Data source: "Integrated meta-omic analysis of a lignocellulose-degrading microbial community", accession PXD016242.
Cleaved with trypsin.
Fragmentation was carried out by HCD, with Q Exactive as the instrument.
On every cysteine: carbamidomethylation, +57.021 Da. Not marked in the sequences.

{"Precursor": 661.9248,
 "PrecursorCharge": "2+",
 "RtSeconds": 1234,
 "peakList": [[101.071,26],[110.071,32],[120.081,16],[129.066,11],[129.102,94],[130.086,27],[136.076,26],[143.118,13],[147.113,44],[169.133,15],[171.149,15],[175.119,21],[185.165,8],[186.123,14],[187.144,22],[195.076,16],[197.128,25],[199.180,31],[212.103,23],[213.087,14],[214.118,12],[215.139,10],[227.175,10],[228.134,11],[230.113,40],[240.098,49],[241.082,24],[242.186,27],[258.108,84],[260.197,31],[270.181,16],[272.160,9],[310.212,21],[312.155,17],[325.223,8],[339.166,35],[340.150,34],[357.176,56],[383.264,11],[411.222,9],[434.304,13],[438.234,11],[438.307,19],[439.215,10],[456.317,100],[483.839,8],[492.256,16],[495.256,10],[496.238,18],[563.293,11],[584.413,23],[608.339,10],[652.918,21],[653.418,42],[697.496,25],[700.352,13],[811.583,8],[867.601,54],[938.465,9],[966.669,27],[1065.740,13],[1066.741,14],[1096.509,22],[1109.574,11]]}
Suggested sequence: QEVVGIIKPVIK
Confidence: firm
Could also be: none
PTMs: none; Chemical formula: C62H111N15O16; Monoisotopic mass: 1321.8333 Da; Precursor mass error: +1.3 ppm; Cleavages seen: 8 of 11; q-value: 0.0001; Residues whose order the peaks leave open: Q1-E2, G5-I6, P9-V10
Fragment annotation: y1 (147.11); y2 (260.20); y4 (456.32); y5 (584.41); y6 (697.50); y8 (867.60); y8++ (434.30); y9 (966.67); y9++ (483.84); y10 (1065.74); b2 (258.11); b3 (357.18); y1-H2O (129.10); y1-NH3 (130.09); y2-H2O (242.19); y4-H2O (438.31); b2-H2O (240.10); b2-NH3 (241.08); b3-H2O (339.17); b3-NH3 (340.15); b4-H2O (438.23); b4-NH3 (439.22); b5-H2O (495.26); b5-NH3 (496.24); b6-H2O (608.34); a1 (101.07); a2 (230.11); precursor-H2O++ (652.92); PV-CO internal (169.13); PV internal (197.13); II-CO internal (199.18); II internal (227.18); VGI internal (270.18); PVI internal (310.21); KPV internal (325.22); VGII internal (383.26); y10 isotope (1066.74)